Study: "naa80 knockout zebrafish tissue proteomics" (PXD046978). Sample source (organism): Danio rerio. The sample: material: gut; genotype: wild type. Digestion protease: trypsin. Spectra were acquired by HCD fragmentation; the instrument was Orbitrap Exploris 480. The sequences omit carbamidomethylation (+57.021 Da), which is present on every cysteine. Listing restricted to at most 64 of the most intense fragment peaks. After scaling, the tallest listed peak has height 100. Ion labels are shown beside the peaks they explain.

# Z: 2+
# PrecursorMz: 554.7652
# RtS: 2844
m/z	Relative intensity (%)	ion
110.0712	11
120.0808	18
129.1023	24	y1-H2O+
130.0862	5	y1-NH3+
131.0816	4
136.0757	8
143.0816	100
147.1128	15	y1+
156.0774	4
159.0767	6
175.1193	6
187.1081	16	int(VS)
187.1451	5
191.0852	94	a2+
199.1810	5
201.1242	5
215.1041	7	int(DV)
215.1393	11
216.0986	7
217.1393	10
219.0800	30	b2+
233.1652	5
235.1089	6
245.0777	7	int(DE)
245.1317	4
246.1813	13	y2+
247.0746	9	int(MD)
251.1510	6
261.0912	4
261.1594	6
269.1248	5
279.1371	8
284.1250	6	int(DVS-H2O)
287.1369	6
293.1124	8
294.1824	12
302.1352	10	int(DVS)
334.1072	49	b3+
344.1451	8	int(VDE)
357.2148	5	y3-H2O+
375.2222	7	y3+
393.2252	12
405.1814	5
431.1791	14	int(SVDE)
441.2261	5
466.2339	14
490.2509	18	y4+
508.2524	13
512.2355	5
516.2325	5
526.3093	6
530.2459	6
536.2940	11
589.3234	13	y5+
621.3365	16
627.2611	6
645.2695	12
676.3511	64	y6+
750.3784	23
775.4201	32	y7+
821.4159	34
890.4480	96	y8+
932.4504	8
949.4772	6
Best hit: SMDVSVDEVK
Posterior probability: 99%
Modified residues: none
Chemical formula: C45H77N11O19S
Monoisotopic mass: 1107.5118 Da
Mass error: +3.7 ppm
Matched intensity: 54%
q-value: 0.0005
Protein match: glutamate dehydrogenase [NAD(P)(+)] (glud1b, Q6P3L9)
Residues: 137-146
Neutral mass: 1107.516 Da
Termini: one end was not made by the enzyme
Residues whose order the peaks leave open: S1-M2